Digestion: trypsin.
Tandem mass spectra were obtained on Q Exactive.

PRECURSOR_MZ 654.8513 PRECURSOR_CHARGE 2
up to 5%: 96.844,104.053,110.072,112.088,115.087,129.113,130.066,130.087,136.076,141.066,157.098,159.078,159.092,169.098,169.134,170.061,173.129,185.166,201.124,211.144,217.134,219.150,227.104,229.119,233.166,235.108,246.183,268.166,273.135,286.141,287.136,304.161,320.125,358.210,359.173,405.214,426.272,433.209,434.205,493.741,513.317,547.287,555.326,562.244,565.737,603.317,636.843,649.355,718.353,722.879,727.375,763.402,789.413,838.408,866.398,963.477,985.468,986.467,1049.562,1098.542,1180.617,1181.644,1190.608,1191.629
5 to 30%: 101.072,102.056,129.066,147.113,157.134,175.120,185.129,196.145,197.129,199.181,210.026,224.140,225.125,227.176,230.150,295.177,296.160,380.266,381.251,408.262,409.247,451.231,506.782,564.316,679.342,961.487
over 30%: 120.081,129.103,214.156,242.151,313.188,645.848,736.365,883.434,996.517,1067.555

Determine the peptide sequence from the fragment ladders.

The precursor m/z of 654.8513 at charge 2+ translates to a neutral mass of 1307.688 Da.

y series, C-terminal residue first, counted from water plus a proton (19.018):
y1 175.120: +156.102 = R
y2 304.161: +129.041 = E
y3 451.231: +147.070 = F
y4 564.316: +113.085 = L/I
y5 679.342: +115.026 = D
y6 736.365: +57.023 = G
y7 883.434: +147.069 = F
y8 996.517: +113.083 = L/I
y9 1067.555: +71.038 = A
From the last y ion to the intact peptide (MH+): 241.14 = perhaps L/I + Q (order unknown)

b series (read from the N-terminus; start 1.007, a proton):
b2 242.151: +241.144 = perhaps L/I + Q (order unknown)
b3 313.188: +71.037 = A
b4 426.272: +113.084 = L/I

Putting the steps together: (241.144 Da)ALFGDLFER. This is not a full sequence. L = Leu or Ile.

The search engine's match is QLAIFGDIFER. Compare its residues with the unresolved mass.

241.144 = QL (calculated 241.143)
Peptide mass: 1307.687 Da (calculated).

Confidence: 99%
Marked peaks:
101.072  a1
102.056  imm(E)
112.088  imm(R-NH3)
120.081  imm(F)
129.113  imm(R)
157.134  int. LA-CO
175.120  y1
185.129  int. LA
201.124  int. DI-CO
214.156  a2
224.140  b2-H2O
225.125  b2-NH3
229.119  int. DI
242.151  b2
286.141  int. GDI
287.136  y2-NH3
295.177  b3-H2O
296.160  b3-NH3
304.161  y2
313.188  b3
320.125  int. FGD
408.262  b4-H2O
409.247  b4-NH3
426.272  b4
433.209  int. IFGD
434.205  y3-NH3
451.231  y3
547.287  y4-NH3
555.326  b5-H2O
564.316  y4
645.848  precursor-H2O++
679.342  y5
718.353  y6-H2O
727.375  b7-H2O
736.365  y6
883.434  y7
996.517  y8
1067.555  y9